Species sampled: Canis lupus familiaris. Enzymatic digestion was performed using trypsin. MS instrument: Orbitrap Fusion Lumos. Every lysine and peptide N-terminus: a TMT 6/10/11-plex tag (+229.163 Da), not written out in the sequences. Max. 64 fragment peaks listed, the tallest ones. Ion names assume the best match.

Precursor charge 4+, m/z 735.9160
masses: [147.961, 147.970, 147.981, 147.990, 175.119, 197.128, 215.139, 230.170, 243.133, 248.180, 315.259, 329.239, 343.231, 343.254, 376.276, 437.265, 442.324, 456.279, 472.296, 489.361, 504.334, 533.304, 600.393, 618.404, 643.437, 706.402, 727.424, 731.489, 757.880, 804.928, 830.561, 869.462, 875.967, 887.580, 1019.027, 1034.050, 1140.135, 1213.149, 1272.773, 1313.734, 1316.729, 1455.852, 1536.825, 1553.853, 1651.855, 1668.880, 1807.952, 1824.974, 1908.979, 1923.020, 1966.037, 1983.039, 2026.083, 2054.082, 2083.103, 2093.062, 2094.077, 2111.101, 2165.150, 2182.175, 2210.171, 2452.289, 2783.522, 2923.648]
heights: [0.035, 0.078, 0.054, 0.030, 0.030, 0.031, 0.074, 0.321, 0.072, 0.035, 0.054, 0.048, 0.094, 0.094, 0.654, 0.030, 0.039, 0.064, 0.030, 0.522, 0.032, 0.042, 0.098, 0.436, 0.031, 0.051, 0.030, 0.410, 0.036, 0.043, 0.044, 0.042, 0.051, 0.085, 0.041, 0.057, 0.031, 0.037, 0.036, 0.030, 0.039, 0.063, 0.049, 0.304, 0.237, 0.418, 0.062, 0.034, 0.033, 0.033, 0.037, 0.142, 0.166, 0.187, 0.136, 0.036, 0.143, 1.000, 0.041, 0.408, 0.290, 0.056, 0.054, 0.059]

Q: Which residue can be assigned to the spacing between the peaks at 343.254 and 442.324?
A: The interval measures 99.070 and matches valine (V), residue mass 99.068.

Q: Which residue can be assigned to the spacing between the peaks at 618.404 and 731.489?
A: The residue matching the gap of 113.085 is leucine or isoleucine (L/I), residue mass 113.084.

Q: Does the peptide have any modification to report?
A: None.

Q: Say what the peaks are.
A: 376.276 y1; 489.361 y2; 618.404 y3; 731.489 y4; 830.561 y5; 887.580 y6; 1272.773 y11; 343.254 b1; 442.324 b2; 343.231 b4(2+); 456.279 b6(2+); 437.265 b9(3+); 1553.853 b11; 1668.880 b12; 1824.974 b14; 1983.039 b16; 2054.082 b17; 2111.101 b18; 2210.171 b19; 2452.289 b21; 600.393 y3-H2O; 1536.825 b11-NH3; 1651.855 b12-NH3; 875.967 b13-NH3(2+); 1807.952 b14-NH3; 1908.979 b15-NH3; 1019.027 b17-NH3(2+); 2094.077 b18-NH3; 315.259 a1; 2026.083 a17; 2083.103 a18; 2182.175 a19; 215.139 int(EL-CO); 243.133 int(EL); 230.170 whole tag

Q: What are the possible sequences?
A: IVSRPEELREDDVGTGAGVLEIK (firm, 99%)